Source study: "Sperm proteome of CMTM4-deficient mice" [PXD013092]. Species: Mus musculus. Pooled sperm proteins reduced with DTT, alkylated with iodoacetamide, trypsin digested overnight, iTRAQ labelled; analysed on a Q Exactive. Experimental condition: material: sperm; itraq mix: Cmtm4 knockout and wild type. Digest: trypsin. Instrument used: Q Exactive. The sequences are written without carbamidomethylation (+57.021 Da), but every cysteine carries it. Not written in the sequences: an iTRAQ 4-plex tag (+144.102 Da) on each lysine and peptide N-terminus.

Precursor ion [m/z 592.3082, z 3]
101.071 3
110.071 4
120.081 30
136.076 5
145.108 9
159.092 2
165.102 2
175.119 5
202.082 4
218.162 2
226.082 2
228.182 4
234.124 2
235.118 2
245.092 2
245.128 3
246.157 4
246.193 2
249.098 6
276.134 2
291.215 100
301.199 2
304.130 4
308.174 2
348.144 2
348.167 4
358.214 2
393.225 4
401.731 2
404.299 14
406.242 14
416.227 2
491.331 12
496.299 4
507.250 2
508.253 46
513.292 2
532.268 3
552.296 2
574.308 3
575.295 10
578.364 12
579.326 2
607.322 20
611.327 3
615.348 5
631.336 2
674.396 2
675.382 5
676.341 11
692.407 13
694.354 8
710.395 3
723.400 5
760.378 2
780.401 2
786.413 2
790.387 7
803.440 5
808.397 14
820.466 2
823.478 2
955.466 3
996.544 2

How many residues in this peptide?
Length: 13 residues.

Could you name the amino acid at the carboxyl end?
Residue: lysine (K).

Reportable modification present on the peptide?
Modifications to report: none.

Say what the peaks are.
101.071 imm Q, 120.081 imm F, 145.108 intact tag, 202.082 internal-SN, 218.162 a1, 246.157 b1, 276.134 internal-FQ, 291.215 y1, 393.225 b2, 401.731 y6-H2O++, 404.299 y2, 491.331 y3, 508.253 b3, 578.364 y4, 579.326 a4, 607.322 b4, 674.396 y5-H2O, 675.382 y5-NH3, 676.341 b5-H2O, 692.407 y5, 694.354 b5, 780.401 a6, 790.387 b6-H2O, 803.440 y6-NH3, 808.397 b6, 820.466 y6, 955.466 b7

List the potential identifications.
{"TFDVSNFQNSSIK": "90%"}

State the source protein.
Angiotensin-converting enzyme (Ace, P09470), residues 711 to 723.